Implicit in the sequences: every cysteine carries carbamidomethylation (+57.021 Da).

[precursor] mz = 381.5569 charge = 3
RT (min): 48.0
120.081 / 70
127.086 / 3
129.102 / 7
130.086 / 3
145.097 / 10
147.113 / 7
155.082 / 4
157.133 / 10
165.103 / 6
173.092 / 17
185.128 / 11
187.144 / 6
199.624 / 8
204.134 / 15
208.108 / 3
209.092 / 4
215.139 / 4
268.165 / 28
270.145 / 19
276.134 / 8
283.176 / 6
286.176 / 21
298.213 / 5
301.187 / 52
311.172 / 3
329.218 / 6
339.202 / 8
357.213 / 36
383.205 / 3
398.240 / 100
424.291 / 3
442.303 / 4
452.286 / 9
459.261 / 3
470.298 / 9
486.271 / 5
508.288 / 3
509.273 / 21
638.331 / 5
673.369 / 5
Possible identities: {"ATLAIFQPPGK": 0.99}
Mods: none
Chemical formula: C54H87N13O14
Mass error: -0.6 ppm
Backbone bonds with an ion: 8 of 10
Taxon: Homo sapiens
Observed mass: 1141.649 Da
Residues the ladder does not order: A1-T2, F6-Q7
Assigned peaks: y4 = 398.24, imm F = 120.08, y3 = 301.19, b4 = 357.21, b3-H2O = 268.17, b3 = 286.18, y5-NH3 = 509.27, b2 = 173.09, y2 = 204.13, LA internal = 185.13, a2 = 145.10, LA-CO internal = 157.13, b5 = 470.30, b5-H2O = 452.29, y4++ = 199.62, b4-H2O = 339.20, FQ internal = 276.13, y1 = 147.11, y1-H2O = 129.10, TL-CO internal = 187.14, y3-H2O = 283.18, a4 = 329.22, IFQP internal = 486.27, y6 = 673.37, LAI internal = 298.21, b2-H2O = 155.08, TL internal = 215.14, a5 = 442.30, y1-NH3 = 130.09

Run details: Sampled organism(s): Homo sapiens. The proteins had been digested by trypsin. The technique used to fragment the peptides was HCD.